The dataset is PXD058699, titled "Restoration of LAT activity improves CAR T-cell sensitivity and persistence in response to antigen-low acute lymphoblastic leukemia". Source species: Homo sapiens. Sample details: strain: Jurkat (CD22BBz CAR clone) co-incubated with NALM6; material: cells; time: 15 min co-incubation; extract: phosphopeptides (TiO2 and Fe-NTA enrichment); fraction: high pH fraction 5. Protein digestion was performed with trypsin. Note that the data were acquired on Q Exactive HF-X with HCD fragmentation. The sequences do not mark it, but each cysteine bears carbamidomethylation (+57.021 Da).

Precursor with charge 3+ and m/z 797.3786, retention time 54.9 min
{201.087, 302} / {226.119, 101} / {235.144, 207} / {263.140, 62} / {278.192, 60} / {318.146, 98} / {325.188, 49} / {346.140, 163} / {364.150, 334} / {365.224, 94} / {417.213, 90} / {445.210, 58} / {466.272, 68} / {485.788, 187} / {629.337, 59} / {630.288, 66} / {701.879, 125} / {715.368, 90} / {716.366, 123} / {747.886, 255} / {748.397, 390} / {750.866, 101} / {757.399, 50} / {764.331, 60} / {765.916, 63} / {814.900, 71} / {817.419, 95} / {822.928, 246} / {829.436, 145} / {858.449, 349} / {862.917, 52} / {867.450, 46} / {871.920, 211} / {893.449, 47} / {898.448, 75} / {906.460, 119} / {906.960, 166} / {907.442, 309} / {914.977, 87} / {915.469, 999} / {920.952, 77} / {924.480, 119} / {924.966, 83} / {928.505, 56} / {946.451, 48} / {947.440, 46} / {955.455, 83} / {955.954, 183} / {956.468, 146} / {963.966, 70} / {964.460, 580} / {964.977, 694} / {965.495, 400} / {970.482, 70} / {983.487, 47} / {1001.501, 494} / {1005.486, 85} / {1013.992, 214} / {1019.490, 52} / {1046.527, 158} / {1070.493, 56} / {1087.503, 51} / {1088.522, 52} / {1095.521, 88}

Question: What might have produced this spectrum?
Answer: {"EAYVNANQAR[+6.0201]VS[+79.9663]PSTSYTPSR[+6.0201]": "98%"}

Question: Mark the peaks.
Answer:
- 201.09: b2
- 235.14: internal-YV-CO
- 263.14: internal-YV
- 346.14: b3-H2O
- 364.15: b3
- 365.22: y3
- 445.21: b4-H2O
- 466.27: y4
- 629.34: y5
- 630.29: b6-H2O
- 701.88: y13-H3PO4++
- 716.37: y6
- 750.87: y13++
- 765.92: y14-H3PO4++
- 814.90: y14++
- 817.42: y7
- 822.93: y15-H3PO4++
- 858.45: y16-H3PO4++
- 862.92: y15-H2O++
- 871.92: y15++
- 907.44: y16++
- 915.47: y17-H3PO4++
- 955.46: y17-H2O++
- 955.95: y17-NH3++
- 964.46: y17++
- 983.49: y9-H2O
- 1001.50: y9
- 1005.49: y18-NH3++
- 1013.99: y18++
- 1046.53: y19-H3PO4++
- 1095.52: y19++

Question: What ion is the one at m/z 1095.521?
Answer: m/z 1095.521 = y19++; the last 19 residues (YVNANQARVSPSTSYTPSR), charge 2+.

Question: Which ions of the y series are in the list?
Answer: y3, y4, y5, y6, y7, y9, y13, y14, y15, y16, y17, y18 and y19.

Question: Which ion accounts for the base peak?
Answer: The ion observed at m/z 915.469 is y17-H3PO4++. It represents the last 17 residues (NANQARVSPSTSYTPSR), charge 2+ after loss of phosphoric acid.

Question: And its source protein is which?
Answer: Mini-chromosome maintenance complex-binding protein (MCMBP, Q9BTE3), residues 143 to 163.